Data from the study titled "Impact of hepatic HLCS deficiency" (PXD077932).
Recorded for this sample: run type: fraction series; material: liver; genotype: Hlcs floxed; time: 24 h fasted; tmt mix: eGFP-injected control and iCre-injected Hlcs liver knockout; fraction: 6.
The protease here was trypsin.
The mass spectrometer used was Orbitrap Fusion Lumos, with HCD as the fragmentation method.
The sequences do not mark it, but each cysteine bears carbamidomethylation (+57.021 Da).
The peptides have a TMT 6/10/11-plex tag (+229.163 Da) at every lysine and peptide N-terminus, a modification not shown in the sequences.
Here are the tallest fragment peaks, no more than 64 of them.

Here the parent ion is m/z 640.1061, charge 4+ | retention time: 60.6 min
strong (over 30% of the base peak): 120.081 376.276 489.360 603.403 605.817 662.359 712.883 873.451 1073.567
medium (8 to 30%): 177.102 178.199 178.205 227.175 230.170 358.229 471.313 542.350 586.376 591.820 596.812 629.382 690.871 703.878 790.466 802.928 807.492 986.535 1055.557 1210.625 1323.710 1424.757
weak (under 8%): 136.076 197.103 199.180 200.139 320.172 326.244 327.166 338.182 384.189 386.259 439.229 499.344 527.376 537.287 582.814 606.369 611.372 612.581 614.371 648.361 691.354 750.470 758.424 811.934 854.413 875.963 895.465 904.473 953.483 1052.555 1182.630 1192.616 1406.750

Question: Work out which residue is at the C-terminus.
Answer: It is lysine (K).

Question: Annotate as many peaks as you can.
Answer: 120.081 immonium F; 230.170 whole tag; 320.172 int ISH-H2O; 327.166 int PTQ; 338.182 int ISH; 358.229 b(1); 376.276 y(1); 384.189 int PTQG; 439.229 int SHIT; 471.313 b(2); 489.360 y(2); 542.350 b(3); 586.376 y(3)-NH3; 596.812 b(9)-H2O^2+; 603.403 y(3); 605.817 b(9)^2+; 611.372 b(4)-H2O; 629.382 b(4); 662.359 b(10)^2+; 703.878 b(11)-H2O^2+; 712.883 b(11)^2+; 750.470 y(4); 758.424 b(5); 790.466 y(5)-NH3; 802.928 b(13)-H2O^2+; 807.492 y(5); 811.934 b(13)^2+; 873.451 b(6); 875.963 b(14)^2+; 895.465 b(15)-H2O^2+; 904.473 b(15)^2+; 986.535 b(7); 1055.557 b(8)-H2O; 1073.567 b(8); 1182.630 a(9); 1192.616 b(9)-H2O; 1210.625 b(9); 1323.710 b(10); 1406.750 b(11)-H2O; 1424.757 b(11)

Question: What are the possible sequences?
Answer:
#1 QLASEDISHITPTQGFNIK | 0.99

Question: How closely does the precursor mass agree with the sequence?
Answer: The expected m/z is 640.1061, making the error 0.0 ppm.

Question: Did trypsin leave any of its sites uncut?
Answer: No missed cleavages.

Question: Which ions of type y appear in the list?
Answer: y1, y2, y3, y4 and y5.

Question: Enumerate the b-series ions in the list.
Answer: b1, b2, b3, b4, b5, b6, b7, b8, b9, b10, b11, b13, b14 and b15.